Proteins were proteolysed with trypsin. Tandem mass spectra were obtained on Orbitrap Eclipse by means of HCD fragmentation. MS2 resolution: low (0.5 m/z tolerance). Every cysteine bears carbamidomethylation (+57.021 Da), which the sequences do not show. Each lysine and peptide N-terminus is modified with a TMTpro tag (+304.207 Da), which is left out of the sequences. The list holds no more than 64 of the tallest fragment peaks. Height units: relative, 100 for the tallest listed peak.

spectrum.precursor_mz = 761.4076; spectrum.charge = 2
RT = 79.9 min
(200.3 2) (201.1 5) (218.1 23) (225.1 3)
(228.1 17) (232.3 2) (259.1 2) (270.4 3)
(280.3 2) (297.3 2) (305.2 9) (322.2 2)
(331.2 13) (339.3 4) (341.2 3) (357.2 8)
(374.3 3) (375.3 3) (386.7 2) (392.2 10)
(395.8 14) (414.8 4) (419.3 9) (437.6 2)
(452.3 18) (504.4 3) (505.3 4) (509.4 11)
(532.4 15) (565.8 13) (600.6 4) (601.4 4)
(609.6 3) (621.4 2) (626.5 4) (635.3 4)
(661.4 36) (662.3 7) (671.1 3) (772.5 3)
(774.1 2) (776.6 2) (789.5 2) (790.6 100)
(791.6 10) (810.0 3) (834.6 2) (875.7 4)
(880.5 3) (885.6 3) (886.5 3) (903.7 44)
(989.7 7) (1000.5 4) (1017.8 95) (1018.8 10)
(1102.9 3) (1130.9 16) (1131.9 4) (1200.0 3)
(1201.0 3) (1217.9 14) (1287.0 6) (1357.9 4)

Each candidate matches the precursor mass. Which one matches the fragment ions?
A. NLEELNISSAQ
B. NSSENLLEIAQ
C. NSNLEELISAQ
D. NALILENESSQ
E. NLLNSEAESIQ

Candidate A. Matched b and y ion counts: 12 for A, 3 for B, 5 for C, 1 for D and 2 for E.

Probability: 0.99
Peak identities: 218.1 = y2; 305.2 = y3; 392.2 = y4; 505.3 = y5; 419.3 = b1; 532.4 = b2; 661.4 = b3; 790.6 = b4; 903.7 = b5; 1017.8 = b6; 1130.9 = b7; 1217.9 = b8; 201.1 = y2-NH3; 374.3 = y4-H2O; 601.4 = y6-H2O; 772.5 = b4-H2O; 885.6 = b5-H2O; 1000.5 = b6-NH3; 1357.9 = b10-H2O; 504.4 = a2; 989.7 = a6; 662.3 = b3 iso1; 791.6 = b4 iso1; 1018.8 = b6 iso1; 1131.9 = b7 iso1